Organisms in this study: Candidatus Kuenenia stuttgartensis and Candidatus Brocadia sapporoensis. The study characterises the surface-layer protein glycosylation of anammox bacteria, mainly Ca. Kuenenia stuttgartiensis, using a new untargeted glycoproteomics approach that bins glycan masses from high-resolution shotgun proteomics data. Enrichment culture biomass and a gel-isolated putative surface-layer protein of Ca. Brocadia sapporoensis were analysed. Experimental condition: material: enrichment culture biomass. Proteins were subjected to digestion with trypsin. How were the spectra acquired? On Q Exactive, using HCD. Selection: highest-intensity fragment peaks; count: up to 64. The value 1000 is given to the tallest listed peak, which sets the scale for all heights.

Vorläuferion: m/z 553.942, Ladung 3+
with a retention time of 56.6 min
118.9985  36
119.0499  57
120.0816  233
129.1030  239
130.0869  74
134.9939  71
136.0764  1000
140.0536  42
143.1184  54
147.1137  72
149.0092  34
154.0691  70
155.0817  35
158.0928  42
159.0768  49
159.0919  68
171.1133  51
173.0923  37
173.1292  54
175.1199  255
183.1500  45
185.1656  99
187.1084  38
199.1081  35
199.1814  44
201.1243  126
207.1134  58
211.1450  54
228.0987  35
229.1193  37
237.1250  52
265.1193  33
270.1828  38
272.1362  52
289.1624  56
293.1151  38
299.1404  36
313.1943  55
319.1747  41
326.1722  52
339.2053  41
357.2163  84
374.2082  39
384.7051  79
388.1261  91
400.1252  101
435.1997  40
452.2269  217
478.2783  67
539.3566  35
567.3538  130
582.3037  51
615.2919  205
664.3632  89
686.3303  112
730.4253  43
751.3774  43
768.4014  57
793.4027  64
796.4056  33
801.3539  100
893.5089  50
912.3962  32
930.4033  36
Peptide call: KIDPLYEDAYYNR (0.99)
Modifications: none | Molecular formula: C76H110N18O24 | Calculated monoisotopic mass: 1658.7940 Da | Bond coverage: 9 of 12 | Precursor neutral mass: 1658.804 Da | Order not fixed by the main ion series: K1-D3, P4-L5
Peak labels:
| m/z | ion |
|---|---|
| 175.12 | y1 |
| 289.16 | y2 |
| 452.23 | y3 |
| 615.29 | y4 |
| 686.33 | y5 |
| 801.35 | y6 |
| 930.40 | y7 |
| 357.22 | b3 |
| 567.35 | b5 |
| 730.43 | b6 |
| 158.09 | y1-NH3 |
| 272.14 | y2-NH3 |
| 435.20 | y3-NH3 |
| 912.40 | y7-H2O |
| 339.21 | b3-H2O |
| 539.36 | a5 |
| 183.15 | internal-PL-CO |
| 201.12 | internal-ID-CO |
| 211.15 | internal-PL |
| 229.12 | internal-ID |
| 265.12 | internal-YE-CO |
| 293.12 | internal-YE |
| 326.17 | internal-IDP |
| 374.21 | internal-PLY |
| 136.08 | Y immonium |